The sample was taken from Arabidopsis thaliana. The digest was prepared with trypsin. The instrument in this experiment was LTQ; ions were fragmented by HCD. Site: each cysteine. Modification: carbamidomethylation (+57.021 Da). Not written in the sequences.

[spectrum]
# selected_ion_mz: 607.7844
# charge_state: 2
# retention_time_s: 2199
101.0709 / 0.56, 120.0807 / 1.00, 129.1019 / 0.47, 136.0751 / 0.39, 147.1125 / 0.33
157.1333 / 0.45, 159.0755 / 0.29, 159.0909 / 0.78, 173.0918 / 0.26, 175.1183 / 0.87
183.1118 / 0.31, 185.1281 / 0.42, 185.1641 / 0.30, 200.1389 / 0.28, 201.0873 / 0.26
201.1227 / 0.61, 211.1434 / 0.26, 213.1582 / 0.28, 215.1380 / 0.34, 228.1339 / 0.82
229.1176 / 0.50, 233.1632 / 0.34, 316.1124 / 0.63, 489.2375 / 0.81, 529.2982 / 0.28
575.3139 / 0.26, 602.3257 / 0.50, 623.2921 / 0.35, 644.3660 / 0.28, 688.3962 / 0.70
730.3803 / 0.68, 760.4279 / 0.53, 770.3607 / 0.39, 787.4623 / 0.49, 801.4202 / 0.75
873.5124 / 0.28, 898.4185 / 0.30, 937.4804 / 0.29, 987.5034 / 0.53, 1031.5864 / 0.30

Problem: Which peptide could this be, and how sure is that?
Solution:
  TSQQFWFDR, near certain, 99%

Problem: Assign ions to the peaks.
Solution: 101.0709 is Q immonium, 120.0807 is F immonium, 159.0909 is W immonium, 175.1183 is y1, 623.2921 is y4, 770.3607 is y5, 898.4185 is y6
Apparently also in the isolation window: LNWAQLGAGER (2+), giving 228.1339 is b2, 602.3257 is y6, 730.3803 is y7, 801.4202 is y8, 987.5034 is y9